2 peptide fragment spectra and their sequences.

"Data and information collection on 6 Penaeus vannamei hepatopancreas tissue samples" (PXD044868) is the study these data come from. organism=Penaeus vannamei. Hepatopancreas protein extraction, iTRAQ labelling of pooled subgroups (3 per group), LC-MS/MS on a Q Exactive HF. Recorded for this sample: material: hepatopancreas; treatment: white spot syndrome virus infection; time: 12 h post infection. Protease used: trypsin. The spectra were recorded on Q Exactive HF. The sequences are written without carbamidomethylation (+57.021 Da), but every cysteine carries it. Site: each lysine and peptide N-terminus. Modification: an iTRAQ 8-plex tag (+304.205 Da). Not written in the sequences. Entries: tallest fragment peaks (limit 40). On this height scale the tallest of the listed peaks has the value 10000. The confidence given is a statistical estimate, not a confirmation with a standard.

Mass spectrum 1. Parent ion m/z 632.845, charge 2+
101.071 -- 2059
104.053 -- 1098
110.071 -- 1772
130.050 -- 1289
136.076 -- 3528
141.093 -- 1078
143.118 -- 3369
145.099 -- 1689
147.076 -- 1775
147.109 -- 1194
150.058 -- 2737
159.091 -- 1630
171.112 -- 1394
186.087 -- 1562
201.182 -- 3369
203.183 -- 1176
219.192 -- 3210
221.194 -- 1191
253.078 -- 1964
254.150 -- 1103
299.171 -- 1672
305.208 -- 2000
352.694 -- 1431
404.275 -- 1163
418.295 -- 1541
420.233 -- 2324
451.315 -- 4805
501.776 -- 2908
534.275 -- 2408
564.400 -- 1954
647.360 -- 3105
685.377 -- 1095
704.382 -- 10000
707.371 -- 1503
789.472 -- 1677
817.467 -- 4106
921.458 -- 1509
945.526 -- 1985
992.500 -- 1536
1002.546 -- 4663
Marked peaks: {"150.058": "y1", "420.233": "b1", "534.275": "b3", "647.360": "b4", "704.382": "b5", "817.467": "b6", "945.526": "b7", "1002.546": "b8", "789.472": "a6", "299.171": "internal GIQ", "101.071": "imm. Q", "104.053": "imm. M", "305.208": "cleaved tag"}
Sequences that fit:
1) DGGIGIQGIM	secure, 99%
Bonds covered: 8 of 9 | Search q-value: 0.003 | From protein: Fibril-forming collagen alpha chain-like (C7M84_006818, A0A423TE44) | Taxon: Penaeus vannamei

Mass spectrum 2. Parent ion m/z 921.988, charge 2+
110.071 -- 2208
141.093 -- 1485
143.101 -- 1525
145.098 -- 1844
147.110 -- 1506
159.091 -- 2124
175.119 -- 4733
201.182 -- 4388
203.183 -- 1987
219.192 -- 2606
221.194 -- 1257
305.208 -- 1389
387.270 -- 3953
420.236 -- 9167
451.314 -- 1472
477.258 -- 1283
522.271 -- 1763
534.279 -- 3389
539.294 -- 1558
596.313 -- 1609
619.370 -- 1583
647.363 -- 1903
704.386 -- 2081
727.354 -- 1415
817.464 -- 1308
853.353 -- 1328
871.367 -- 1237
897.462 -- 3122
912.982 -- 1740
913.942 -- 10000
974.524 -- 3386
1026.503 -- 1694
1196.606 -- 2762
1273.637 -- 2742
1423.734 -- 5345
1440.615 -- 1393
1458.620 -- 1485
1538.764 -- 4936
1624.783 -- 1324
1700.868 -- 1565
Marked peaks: {"175.119": "y1", "539.294": "y5", "596.313": "y6", "727.354": "y7", "897.462": "y9", "1026.503": "y10", "1196.606": "y12", "1423.734": "y15", "420.236": "b1", "477.258": "b2", "534.279": "b3", "647.363": "b4", "704.386": "b5", "817.464": "b6", "522.271": "y5-NH3", "619.370": "a4", "912.982": "precursor-H2O²⁺"}
Sequences that fit:
1) DGGIGIQ(+0.98)GIMGPP(+15.99)GPR	probable, 85%
2) DGGIGIQ(+0.98)GIMGPPGP(+15.99)R	outside chance, 5%
3) DGGIGIQ(+0.98)GIMGP(+15.99)PGPR	outside chance, 5%
Too few site-determining ions to place the modification firmly.
Bonds covered: 11 of 15 | From protein: Fibril-forming collagen alpha chain-like (C7M84_006818, A0A423TE44) | Taxon: Penaeus vannamei